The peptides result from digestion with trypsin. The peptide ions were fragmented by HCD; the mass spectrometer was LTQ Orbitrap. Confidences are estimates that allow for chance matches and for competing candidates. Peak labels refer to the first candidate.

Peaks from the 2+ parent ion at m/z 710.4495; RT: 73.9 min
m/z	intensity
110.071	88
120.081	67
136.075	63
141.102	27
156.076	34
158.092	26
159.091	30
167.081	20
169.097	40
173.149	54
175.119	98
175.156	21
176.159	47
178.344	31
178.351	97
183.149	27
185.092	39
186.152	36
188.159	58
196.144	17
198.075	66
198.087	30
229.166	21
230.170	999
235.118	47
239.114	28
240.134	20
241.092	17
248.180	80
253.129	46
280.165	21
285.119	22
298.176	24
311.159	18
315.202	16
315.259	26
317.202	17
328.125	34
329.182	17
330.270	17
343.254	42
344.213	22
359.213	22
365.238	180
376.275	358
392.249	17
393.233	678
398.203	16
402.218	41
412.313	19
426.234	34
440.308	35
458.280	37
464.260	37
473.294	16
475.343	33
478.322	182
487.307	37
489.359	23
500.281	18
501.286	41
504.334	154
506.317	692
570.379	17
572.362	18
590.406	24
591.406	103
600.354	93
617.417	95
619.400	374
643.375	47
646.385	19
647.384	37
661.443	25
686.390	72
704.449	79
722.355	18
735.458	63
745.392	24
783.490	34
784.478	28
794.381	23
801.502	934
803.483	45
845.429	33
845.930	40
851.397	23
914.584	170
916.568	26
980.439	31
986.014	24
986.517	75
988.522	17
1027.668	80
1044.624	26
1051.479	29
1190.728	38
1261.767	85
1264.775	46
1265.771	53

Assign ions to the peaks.
y1 +K[TMT6plex] = 376.28 | y2 +Q = 504.33 | y3 +L = 617.42 | y4 +S = 704.45 | y5 +P = 801.50 | y6 +I = 914.58 | y7 +I = 1027.67 | b1 +[TMT6plex]-Y = 393.23 | b2 +I = 506.32 | b3 +I = 619.40 | b5 +PS = 803.48 | b6 +L = 916.57 | b7 +Q = 1044.62 | y2-NH3 = 487.31 | y4-NH3 2+ = 344.21 | y5-H2O = 783.49 | y5-NH3 = 784.48 | y5-H2O 2+ = 392.25 | a1 = 365.24 | a2 = 478.32 | a3 = 591.41 | int PS-H2O = 167.08 | int PS = 185.09 | int IPS-H2O = 280.17 | int IPS = 298.18 | int SLQ = 329.18 | int PSLQ = 426.23 | imm(Y) = 136.08 | cleaved tag = 230.17

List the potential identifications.
  [TMT6plex]-YIIPSLQK[TMT6plex], 0.99